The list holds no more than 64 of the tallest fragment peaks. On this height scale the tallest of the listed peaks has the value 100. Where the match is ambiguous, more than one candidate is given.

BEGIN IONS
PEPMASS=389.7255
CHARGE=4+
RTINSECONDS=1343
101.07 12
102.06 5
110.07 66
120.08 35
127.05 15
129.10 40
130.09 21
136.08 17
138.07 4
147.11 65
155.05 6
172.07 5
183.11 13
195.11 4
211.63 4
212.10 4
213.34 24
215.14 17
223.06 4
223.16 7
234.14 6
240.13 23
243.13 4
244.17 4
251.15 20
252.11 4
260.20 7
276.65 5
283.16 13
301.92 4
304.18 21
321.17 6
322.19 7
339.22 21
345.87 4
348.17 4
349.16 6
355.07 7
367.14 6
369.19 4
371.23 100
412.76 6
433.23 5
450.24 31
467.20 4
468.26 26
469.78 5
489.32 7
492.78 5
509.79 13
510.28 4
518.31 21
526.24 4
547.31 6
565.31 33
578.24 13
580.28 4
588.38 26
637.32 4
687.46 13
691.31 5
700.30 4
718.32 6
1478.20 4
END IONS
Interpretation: HLAQAPNHVVVSRK
Est. probability: 99%
Lower-ranked matches: n/a
Elemental formula: C68H114N24O18 | Monoisotopic mass: 1554.8743 Da | Explained intensity: 45% | Bond coverage: 10 of 13 | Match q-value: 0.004 | Cleavage: one end was not made by the enzyme
Peaks accounted for: imm. Q at 101.07, imm. H at 110.07, y1-H2O at 129.10, y1-NH3 at 130.09, y1 at 147.11, a2 at 223.16, b2 at 251.15, b3-H2O at 304.18, b3 at 322.19, y9 3+ at 345.87, internal PNH at 349.16, y7 2+ at 412.76, b4-NH3 at 433.23, b4 at 450.24, y8 2+ at 469.78, y4 at 489.32, y9-NH3 2+ at 509.79, y9 2+ at 518.31, y5 at 588.38, y6 at 687.46

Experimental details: The sample analysed here came from Mus musculus. Conditions of this sample: strain: C57BL/10J; extract: SDS lysate, MED FASP LysC and trypsin digest. Proteins were proteolysed with trypsin. Instrument used: Q Exactive HF. Fragmentation used: HCD.